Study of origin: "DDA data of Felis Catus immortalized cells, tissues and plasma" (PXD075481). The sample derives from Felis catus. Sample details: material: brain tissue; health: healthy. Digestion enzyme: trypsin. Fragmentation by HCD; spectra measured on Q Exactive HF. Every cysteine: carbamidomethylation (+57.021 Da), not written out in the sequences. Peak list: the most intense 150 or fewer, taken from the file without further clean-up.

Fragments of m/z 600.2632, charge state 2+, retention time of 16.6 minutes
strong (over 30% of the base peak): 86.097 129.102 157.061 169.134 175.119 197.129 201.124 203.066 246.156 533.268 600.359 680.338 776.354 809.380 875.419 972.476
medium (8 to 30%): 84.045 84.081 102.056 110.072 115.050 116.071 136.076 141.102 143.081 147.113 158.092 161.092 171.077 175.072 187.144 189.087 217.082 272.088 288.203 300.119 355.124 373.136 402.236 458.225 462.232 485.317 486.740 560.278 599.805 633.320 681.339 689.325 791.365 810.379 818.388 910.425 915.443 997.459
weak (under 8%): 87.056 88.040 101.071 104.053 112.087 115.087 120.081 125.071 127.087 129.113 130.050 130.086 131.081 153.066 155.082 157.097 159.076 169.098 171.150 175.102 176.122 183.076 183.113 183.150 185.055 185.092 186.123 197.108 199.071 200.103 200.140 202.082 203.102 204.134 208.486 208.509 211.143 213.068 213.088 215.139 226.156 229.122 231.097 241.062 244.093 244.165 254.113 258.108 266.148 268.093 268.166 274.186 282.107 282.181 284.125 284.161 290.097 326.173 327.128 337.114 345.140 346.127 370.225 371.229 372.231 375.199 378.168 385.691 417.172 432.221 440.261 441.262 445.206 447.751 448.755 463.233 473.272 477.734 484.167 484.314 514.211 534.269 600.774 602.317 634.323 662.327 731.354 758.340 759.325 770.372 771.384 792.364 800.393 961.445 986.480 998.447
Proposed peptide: SDSTEFASEAR
Certainty: confident, 99%
PTMs: none
Molecular formula: C48H74N14O22
Protein match: Histidine kinase/HSP90-like ATPase domain-containing protein (TRAP1, A0ABI7WSF0)
Species: Felis catus
Observed mass: 1198.512 Da
Residues whose order the peaks leave open: S1-D2
Interpreted peaks: 680.338 y6, 203.066 b2, 175.119 y1, 533.268 y5, 809.380 y7, 246.156 y2, 462.232 y4, 175.072 a2, 681.339 y6 13C, 997.459 y9, 272.088 b3-H2O, 910.425 y8, 102.056 imm E, 373.136 b4-H2O, 810.379 y7 13C, 158.092 y1-NH3, 791.365 y7-H2O, 84.045 imm E-H2O, 534.269 y5 13C, 375.199 y3, 120.081 imm F, 112.087 imm R-NH3, 290.097 b3, 88.040 imm D, 176.122 y1 13C, 445.206 y4-NH3, 792.364 y7-H2O 13C, 129.113 imm R, 463.233 y4 13C, 185.055 b2-H2O, 378.168 int(TEF), 662.327 y6-H2O
Likely also present: DLPVSEQQER, 2+, precursor 600.80. Ions: 326.173 b3, 432.221 y3, 560.278 y4, 689.325 y5, 776.354 y6, 875.419 y7, 972.476 y8